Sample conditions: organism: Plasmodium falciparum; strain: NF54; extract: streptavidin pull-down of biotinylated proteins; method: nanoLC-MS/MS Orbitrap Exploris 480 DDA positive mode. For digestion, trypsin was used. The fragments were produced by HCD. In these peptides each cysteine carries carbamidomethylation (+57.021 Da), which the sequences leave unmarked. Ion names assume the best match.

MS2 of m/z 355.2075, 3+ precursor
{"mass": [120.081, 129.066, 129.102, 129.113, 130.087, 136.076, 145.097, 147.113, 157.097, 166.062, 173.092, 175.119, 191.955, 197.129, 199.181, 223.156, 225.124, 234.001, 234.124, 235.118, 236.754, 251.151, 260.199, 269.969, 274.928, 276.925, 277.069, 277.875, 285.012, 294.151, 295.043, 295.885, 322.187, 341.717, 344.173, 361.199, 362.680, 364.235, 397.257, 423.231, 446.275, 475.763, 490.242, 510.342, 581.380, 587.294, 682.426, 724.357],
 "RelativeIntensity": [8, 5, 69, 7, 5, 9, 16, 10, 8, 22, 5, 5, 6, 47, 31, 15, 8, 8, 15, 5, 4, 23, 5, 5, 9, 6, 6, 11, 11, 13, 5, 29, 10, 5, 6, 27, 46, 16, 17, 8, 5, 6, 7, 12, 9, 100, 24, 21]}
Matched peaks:
175.119 y1+ +R
361.199 y2+ +W
490.242 y3+ +E
587.294 y4+ +P
294.151 y4++
724.357 y5+ +H
362.680 y5++
475.763 y7++ +LI
344.173 y2-NH3+
199.181 a2+
364.235 internal LIH
129.113 immonium R
Top candidate: ILIHPEWR
Confidence: secure, 99%
Monoisotopic mass: 1062.5974 Da | Precursor mass error: +3.0 ppm | Matched intensity: 38% | Backbone bonds with an ion: 6 of 7 | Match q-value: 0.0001